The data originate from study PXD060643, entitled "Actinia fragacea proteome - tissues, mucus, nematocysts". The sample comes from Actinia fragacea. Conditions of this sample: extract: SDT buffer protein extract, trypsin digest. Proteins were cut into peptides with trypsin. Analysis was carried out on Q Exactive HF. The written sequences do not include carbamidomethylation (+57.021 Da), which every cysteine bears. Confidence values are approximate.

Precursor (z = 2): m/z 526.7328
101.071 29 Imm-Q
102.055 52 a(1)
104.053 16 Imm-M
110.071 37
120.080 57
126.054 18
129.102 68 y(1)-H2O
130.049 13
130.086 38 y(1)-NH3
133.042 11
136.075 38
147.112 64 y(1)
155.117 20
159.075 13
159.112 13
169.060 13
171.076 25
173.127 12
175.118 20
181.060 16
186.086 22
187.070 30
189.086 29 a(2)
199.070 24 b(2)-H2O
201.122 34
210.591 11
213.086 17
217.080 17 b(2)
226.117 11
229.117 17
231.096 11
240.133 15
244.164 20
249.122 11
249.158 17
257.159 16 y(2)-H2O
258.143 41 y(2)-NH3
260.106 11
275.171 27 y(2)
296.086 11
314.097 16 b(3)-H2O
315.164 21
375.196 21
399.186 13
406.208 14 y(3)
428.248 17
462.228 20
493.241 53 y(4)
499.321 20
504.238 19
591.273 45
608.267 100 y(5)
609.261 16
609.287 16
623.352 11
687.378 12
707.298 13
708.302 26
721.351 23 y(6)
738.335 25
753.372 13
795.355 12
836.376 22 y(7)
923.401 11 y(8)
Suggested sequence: ESDLDSMQK
Est. probability: 0.99
Chemical formula: C41H69N11O19S
Mass error: +1.8 ppm
Intensity explained: 43%
Bond coverage: 8 of 8
Protein match: Tropomyosin-2-like (LOC116295717, A0A6P8I3W1)
Position in protein: 48-56
Neutral mass: 1051.451 Da
Specificity: one end was not made by the enzyme
Residues the ladder does not order: none